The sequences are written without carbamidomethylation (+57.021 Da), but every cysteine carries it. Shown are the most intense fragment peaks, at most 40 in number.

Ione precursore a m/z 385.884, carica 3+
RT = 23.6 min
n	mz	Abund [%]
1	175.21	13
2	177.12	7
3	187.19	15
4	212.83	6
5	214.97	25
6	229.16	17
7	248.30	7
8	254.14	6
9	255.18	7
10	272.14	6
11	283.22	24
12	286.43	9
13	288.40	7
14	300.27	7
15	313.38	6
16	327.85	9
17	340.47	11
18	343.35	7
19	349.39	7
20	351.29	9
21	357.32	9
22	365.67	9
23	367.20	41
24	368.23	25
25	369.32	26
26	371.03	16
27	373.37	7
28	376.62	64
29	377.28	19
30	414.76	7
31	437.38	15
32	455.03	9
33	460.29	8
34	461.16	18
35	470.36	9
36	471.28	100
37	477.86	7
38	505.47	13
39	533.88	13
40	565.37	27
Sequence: TLLSGGIHETK
Posterior probability: 95%
Modified residues: none | Chemical formula: C50H86N14O17 | Bond coverage: 4 of 10 | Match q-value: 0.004
Peak assignments: b2 = 214.97 | y7++ = 371.03 | y8++ = 414.76 | y9++ = 471.28 | b10++ = 505.47

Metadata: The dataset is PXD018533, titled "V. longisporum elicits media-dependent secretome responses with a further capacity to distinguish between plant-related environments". The sample originates from Verticillium longisporum. Conditions of this sample: strain: Vl43; material: culture supernatant (exoproteome); medium: simulated xylem medium; time: 4 days in test medium after 4 days pre-culture. For digestion, trypsin was used. Mass spectrometer LTQ Orbitrap Velos, fragmentation CID. Expect fragment mass errors of up to 0.5 m/z.